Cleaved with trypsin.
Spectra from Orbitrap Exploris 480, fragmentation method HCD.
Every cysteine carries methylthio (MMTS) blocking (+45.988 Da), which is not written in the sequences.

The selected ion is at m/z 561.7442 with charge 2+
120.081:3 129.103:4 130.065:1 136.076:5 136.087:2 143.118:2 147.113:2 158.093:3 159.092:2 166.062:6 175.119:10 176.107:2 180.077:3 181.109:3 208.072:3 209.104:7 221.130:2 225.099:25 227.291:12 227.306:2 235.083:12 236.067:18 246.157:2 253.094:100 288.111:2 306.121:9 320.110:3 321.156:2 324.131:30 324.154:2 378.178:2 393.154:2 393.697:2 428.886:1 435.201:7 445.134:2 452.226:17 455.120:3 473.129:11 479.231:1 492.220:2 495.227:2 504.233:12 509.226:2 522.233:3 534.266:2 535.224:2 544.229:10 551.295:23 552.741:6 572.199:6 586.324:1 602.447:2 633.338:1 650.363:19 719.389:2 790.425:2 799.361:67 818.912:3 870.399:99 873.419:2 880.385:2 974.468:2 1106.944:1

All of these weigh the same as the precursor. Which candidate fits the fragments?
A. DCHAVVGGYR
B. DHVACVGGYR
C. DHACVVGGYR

Answer: C

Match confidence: 0.99
Fragment matches:
175.119,y1
452.226,y4
551.295,y5
650.363,y6
799.361,y7
870.399,y8
504.233,y9++
253.094,b2
324.131,b3
473.129,b4
572.199,b5
393.154,b8++
158.093,y1-NH3
321.156,y2-NH3
378.178,y3-NH3
435.201,y4-NH3
534.266,y5-NH3
633.338,y6-NH3
235.083,b2-H2O
306.121,b3-H2O
455.120,b4-H2O
225.099,a2
445.134,a4
552.741,precursor-H2O++
181.109,internal-HA-CO
209.104,internal-HA
320.110,internal-ACV
136.076,immonium Y